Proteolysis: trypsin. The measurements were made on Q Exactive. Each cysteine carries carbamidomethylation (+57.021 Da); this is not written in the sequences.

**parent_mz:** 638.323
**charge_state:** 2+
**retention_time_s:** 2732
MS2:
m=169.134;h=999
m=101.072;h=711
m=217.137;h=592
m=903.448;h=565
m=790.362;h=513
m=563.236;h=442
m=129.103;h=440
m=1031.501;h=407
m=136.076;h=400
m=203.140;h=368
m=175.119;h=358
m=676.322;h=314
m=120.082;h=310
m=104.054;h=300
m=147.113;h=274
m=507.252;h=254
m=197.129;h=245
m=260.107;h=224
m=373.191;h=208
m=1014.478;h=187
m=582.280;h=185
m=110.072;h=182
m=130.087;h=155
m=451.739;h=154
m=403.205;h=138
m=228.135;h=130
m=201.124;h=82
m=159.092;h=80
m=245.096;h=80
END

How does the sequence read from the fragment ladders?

The 2+ precursor ion, m/z 638.323, has neutral mass 1274.631 Da.

Reading from the C-terminal end, the y series starts at water plus a proton (19.018):
y1 175.119: +156.101 = R
y3 403.205: +228.086 = possibly M + P, or N + N (order not shown)
y4 563.236: +160.031 = C(+57.02)
y5 676.322: +113.086 = L/I
y6 790.362: +114.040 = N
y7 903.448: +113.086 = L/I
y8 1031.501: +128.053 = Q
MH+ - last y ion: 244.14 = possibly F + P, or L/I + M (order not shown)

Together the steps give [244.14]QLNLC[228.086]R, with each open stretch written as its mass. Leu and Ile weigh the same, so both are written L.

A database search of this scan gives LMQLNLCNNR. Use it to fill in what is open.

The gap of 244.14 is LM, calculated 244.125.
The gap of 228.086 is NN, calculated 228.086.
Whole peptide: calculated 1274.622 Da, measured 1274.631.

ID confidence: 99%
What each peak is: 101.07 imm(Q); 104.05 imm(M); 175.12 y1; 217.14 a2; 228.14 internal LN; 260.11 internal MQ; 373.19 b3; 403.21 y3; 563.24 y4; 676.32 y5; 790.36 y6; 903.45 y7; 1014.48 y8-17; 1031.50 y8